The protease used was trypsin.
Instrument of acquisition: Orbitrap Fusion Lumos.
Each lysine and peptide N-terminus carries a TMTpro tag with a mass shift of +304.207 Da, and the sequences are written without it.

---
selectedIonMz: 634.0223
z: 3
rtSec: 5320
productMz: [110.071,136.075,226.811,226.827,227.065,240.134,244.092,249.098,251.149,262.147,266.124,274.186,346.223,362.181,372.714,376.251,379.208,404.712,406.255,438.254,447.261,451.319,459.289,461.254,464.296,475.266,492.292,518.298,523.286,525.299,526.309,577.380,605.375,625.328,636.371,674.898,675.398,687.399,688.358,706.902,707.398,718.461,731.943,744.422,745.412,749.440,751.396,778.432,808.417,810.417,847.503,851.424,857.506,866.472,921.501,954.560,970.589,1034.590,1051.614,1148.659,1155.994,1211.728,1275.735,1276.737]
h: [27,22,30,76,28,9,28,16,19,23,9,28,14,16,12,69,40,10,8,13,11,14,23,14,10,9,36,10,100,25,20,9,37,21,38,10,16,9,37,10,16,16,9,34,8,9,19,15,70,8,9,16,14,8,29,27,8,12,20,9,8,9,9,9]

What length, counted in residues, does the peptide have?
Residue count: 14.

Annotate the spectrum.
625.328 -> y5; 866.472 -> y7; 376.251 -> b1; 523.286 -> b2; 636.371 -> b3; 751.396 -> b4; 808.417 -> b5; 921.501 -> b6; 1034.590 -> b7; 1275.735 -> b9; 706.902 -> b10++; 244.092 -> y2-H2O; 459.289 -> b2-CH4SO; 687.399 -> b4-CH4SO; 744.422 -> b5-CH4SO; 857.506 -> b6-CH4SO; 970.589 -> b7-CH4SO; 1211.728 -> b9-CH4SO; 379.208 -> internal LQH; 492.292 -> internal LLQH; 110.071 -> Imm-H; 707.398 -> b10++ isotope; 1276.737 -> b9 isotope

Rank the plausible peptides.
AM(ox)LN(deam)GILLQHLLEN (confidence 99%)

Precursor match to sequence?
The m/z should be 634.0226 in theory, so the error is -0.5 ppm.

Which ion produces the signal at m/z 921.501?
That's b6 at m/z 921.501, in other words the first 6 residues (AMLNGI), charge 1+.

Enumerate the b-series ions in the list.
b1, b2, b3, b4, b5, b6, b7, b9 and b10.

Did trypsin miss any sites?
No missed cleavages.